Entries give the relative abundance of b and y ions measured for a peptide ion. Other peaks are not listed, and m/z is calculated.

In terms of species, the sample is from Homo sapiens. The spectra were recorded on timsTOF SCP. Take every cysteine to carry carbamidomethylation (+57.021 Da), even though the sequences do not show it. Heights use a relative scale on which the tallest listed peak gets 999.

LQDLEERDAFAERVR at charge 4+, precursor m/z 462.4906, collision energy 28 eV
424.741 999 y7 2+
482.254 500 y8 2+
559.331 404 y4
624.826 444 y10 2+
630.368 267 y5
689.347 565 y11 2+
709.333 328 b12 2+
803.403 126 y13 2+

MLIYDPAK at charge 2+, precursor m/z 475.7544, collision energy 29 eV
218.150 412 y2
245.132 408 b2
315.203 999 y3
358.216 299 b3
430.230 400 y4
593.293 478 y5
636.306 319 b5
706.377 770 y6
819.461 389 y7

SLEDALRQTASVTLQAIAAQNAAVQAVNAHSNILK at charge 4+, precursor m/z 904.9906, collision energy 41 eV
330.166 290 b3
373.281 327 y3
445.193 75 b4
487.324 343 y4
507.764 474 b9 2+
516.230 173 b5
533.804 343 y10 2+
543.283 229 b10 2+
574.356 312 y5
586.799 460 b11 2+
597.833 377 y11 2+
629.314 229 b6
636.333 206 b12 2+
647.367 151 y12 2+
682.886 458 y13 2+
686.857 354 b13 2+
711.415 128 y6
718.404 251 y14 2+
743.399 70 b14 2+
775.426 268 y15 2+
782.452 204 y7
807.428 357 b15 2+
839.455 354 y16 2+
842.947 483 b16 2+
874.974 159 y17 2+
896.495 220 y8
899.489 257 b17 2+
910.492 999 y18 2+
913.474 206 b8
935.007 318 b18 2+
967.034 293 y19 2+
1002.553 413 y20 2+
1014.521 201 b9
1066.582 167 y21 2+
1066.600 128 y10
1085.559 137 b10
1123.124 53 y22 2+
1172.591 103 b11
1194.659 140 y11
1271.659 137 b12
1364.765 181 y13
1435.802 151 y14

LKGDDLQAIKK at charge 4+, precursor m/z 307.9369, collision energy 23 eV
275.208 730 y2
388.292 503 y3
414.235 623 b4
459.329 361 y4
494.277 999 y9 2+
529.262 468 b5
587.388 524 y5

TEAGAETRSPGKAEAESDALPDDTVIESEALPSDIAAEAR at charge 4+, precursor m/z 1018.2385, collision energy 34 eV
465.238 759 y9 2+
745.384 314 y7
835.933 999 y16 2+
929.469 824 y9
986.466 430 b20 2+
1042.553 809 y10

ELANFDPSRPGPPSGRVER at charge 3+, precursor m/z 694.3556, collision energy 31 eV
243.134 451 b2
314.171 208 b3
403.230 349 y3
428.214 421 b4
526.286 340 y10 2+
575.282 264 b5
592.788 544 b11 2+
616.353 425 y5
690.309 778 b6
696.379 999 y13 2+
753.892 353 y14 2+
827.426 327 y15 2+
884.448 349 y16 2+
919.966 629 y17 2+
954.512 217 y9
1051.564 204 y10

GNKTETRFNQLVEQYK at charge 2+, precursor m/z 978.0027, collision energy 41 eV
438.235 999 y3
567.277 999 y4
666.346 578 y5
787.406 570 b7
1176.576 492 b10
1425.749 70 y11

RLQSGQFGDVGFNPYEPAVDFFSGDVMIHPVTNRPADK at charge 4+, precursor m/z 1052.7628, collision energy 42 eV
398.251 622 b3
409.219 257 b7 2+
450.749 616 y8 2+
485.283 718 b4
495.244 664 b9 2+
542.305 132 b5
544.778 646 b10 2+
567.804 413 y10 2+
573.289 592 b11 2+
646.823 999 b12 2+
670.363 526 b6
703.844 502 b13 2+
817.432 490 b7
868.941 718 y16 2+
898.424 598 b16 2+
942.475 580 y17 2+
989.480 532 b9
997.543 359 y9
1073.523 754 y19 2+
1088.548 670 b10
1089.516 604 b20 2+
1123.057 658 y20 2+
1145.570 299 b11
1207.102 425 y22 2+
1271.623 269 y23 2+
1292.638 431 b12
1353.155 54 y24 2+
1401.681 449 y25 2+
1406.681 203 b13